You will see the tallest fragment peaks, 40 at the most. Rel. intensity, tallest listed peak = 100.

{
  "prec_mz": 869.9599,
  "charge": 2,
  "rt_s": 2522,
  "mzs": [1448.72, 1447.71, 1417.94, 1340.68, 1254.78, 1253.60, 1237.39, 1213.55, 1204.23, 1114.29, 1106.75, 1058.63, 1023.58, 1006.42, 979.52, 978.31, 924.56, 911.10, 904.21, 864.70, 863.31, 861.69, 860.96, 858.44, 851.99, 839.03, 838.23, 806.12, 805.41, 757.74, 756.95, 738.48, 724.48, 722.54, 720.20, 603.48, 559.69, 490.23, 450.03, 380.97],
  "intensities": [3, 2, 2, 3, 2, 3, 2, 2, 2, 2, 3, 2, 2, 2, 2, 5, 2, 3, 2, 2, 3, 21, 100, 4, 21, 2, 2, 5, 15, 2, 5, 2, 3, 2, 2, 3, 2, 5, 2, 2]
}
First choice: EPTASFKDFLLSEVR
Conf.: almost certain
Other possibilities: nothing close
Modified residues: none
Intensity explained: 63%
Backbone bonds with an ion: 10 of 14
Protein: Pyruvate:ferredoxin oxidoreductase (nifJ_3, A0A136WEC6)
Location: 1125-1139
Taxon: Anaerotignum neopropionicum
Precursor neutral mass: 1737.905 Da
Residues the ladder does not order: T3-A4, S12-R15
Fragment ions:
  490.23 y4
  603.48 y5
  756.95 y13^2+
  805.41 y14^2+
  858.44 b8-H2O
  860.96 parent-H2O^2+
  863.31 y7
  978.31 y8
  1023.58 b9
  1106.75 y9
  1253.60 y10
  1254.78 y10 isotope
  1340.68 y11
  1447.71 b13-H2O
  1448.72 b13-NH3

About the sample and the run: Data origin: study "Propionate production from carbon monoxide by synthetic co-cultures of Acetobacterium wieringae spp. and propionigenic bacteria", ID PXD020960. The study covers Acetobacterium wieringae and Anaerotignum neopropionicum DSM 3847. Cell pellets lysed in SDS buffer with sonication; 60 µg protein run shortly on SDS-PAGE, lane cut into four slices, reduced, alkylated, in-gel trypsin digested, C18 cleanup; nanoLC C18 reversed phase, LTQ-Orbitrap XL positive mode, data-dependent CID MS/MS, label-free quantitation. Conditions of this sample: strain: Acetobacterium wieringae strain JM + Anaerotignum neopropionicum DSM 3847; material: cell pellet; treatment: carbon monoxide with 20 mM acetate; medium: basal medium with 1 mM formate, 0.1 g/L yeast extract, 20 mM acetate, CO/N2/CO2 (50:30:20) headspace; time: day 4; extract: SDS lysate, in-gel trypsin digest; fraction: gel slice 1. The protease used was trypsin. Spectra were acquired by CID fragmentation. Fragment masses are of low resolution, good to about 0.5 m/z.